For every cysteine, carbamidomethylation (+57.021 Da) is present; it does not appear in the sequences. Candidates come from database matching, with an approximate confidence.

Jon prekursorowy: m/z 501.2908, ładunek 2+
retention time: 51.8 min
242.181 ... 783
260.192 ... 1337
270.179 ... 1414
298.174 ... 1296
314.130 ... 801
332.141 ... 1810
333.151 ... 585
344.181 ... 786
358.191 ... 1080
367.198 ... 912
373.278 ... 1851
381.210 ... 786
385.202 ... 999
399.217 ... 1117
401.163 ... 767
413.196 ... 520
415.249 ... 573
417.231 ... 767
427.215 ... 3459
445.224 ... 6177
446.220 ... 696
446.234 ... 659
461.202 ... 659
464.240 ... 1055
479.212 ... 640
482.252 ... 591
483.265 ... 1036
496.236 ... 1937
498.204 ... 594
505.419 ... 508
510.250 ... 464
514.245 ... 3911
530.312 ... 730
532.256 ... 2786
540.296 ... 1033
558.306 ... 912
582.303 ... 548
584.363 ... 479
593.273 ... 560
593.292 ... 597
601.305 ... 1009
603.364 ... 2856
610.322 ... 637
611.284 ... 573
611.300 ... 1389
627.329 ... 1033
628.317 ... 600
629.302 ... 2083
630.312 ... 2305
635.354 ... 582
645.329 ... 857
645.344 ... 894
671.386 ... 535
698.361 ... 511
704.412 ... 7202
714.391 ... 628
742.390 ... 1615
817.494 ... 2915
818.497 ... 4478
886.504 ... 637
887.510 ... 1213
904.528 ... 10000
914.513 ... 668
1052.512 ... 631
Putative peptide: PSITTEILK
P(correct): 0.99
PTMs: none
Precursor mass error: -13.4 ppm
Intensity explained: 52%
Cleavages seen: 6 of 8
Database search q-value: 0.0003
Observed mass: 1000.567 Da
Cleavage: one end was not made by the enzyme
Order not shown by the fragments: T5-E6, L8-K9
Assignments:
y2-H2O 242.181
y2 260.192
a3 270.179
b3 298.174
internal TTE-H2O 314.130
internal TTE 332.141
internal TEI 344.181
y3 373.278
b4-H2O 381.210
b4 399.217
internal ITTE 445.224
b5-H2O 482.252
y5 603.364
b6-H2O 611.300
b6 629.302
y6 704.412
a7 714.391
b7 742.390
y7 817.494
y8-H2O 886.504
y8-NH3 887.510
y8 904.528

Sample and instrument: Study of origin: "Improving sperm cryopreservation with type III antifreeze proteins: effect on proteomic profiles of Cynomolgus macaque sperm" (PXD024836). Recorded for this sample: organism: Macaca fascicularis; material: sperm. Cleavage enzyme: trypsin. Which instrument? timsTOF Pro.